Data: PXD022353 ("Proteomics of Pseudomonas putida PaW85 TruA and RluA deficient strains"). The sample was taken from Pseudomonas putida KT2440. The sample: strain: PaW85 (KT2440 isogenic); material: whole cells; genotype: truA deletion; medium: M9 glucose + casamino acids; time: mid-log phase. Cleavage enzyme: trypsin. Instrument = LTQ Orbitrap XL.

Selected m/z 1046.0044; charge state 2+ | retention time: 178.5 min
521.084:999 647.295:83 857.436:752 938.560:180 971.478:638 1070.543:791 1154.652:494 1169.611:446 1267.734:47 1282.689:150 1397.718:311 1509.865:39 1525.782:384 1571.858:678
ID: FASEMGADLVVNPLNEDAAK
Certainty: 0.90
Chemical formula: C90H143N23O32S | Theoretical neutral mass: 2089.9990 Da | Precursor error: -2.3 ppm | Explained intensity: 59% | Bonds covered: 8 of 19 | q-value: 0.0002 | Taxon: Pseudomonas putida
Annotation: 647.295 -> y6, 857.436 -> y8, 971.478 -> y9, 1070.543 -> y10, 1169.611 -> y11, 1282.689 -> y12, 1397.718 -> y13, 1525.782 -> y15